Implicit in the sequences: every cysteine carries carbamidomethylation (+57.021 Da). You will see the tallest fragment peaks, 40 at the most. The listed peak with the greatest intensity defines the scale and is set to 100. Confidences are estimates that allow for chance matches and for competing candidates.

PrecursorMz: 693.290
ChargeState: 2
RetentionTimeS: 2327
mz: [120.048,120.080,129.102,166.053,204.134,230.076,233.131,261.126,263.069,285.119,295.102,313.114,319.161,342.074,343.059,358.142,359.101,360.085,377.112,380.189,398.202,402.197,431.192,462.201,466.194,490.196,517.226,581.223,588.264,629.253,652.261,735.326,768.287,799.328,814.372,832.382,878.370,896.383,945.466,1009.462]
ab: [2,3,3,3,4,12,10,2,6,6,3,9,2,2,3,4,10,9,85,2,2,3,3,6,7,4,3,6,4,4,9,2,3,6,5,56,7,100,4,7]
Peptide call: NDM[Oxidation]IPFADM[Oxidation]DGK (confidence 99%)
Elemental formula: C57H88N14O22S2 | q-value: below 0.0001 | From protein: BTB domain-containing protein (SMACR_08971, A0A8S8ZC95) | Organism: Sordaria macrospora | Precursor neutral mass: 1384.565 Da | Order not shown by the fragments: N1-D2, G11-K12
Marked peaks: 120.080 imm. F; 129.102 y1-H2O; 204.134 y2; 230.076 b2; 233.131 internal M[Oxidation]I-CO; 261.126 internal M[Oxidation]I; 263.069 internal DM[Oxidation]; 313.114 b3-CH4SO; 319.161 y3; 359.101 b3-H2O; 360.085 b3-NH3; 377.112 b3; 402.197 y4-CH4SO; 431.192 internal PFAD; 462.201 a4; 466.194 y4; 490.196 b4; 517.226 y5-CH4SO; 581.223 y5; 588.264 y6-CH4SO; 652.261 y6; 735.326 y7-CH4SO; 799.328 y7; 832.382 y8-CH4SO; 878.370 y8-H2O; 896.383 y8; 945.466 y9-CH4SO; 1009.462 y9

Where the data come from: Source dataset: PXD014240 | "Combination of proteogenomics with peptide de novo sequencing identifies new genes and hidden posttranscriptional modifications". The sample comes from Sordaria macrospora. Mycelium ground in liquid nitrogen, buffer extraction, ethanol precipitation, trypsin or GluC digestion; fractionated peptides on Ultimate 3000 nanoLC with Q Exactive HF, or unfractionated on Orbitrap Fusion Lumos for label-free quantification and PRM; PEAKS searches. Conditions of this sample: strain: R19027 (wild type); genotype: wild type; genome: PRJNA391581; material: mycelium; time: 7 days; medium: BMM liquid medium; method: trypsin digestion, pH 8. Proteins were digested with trypsin.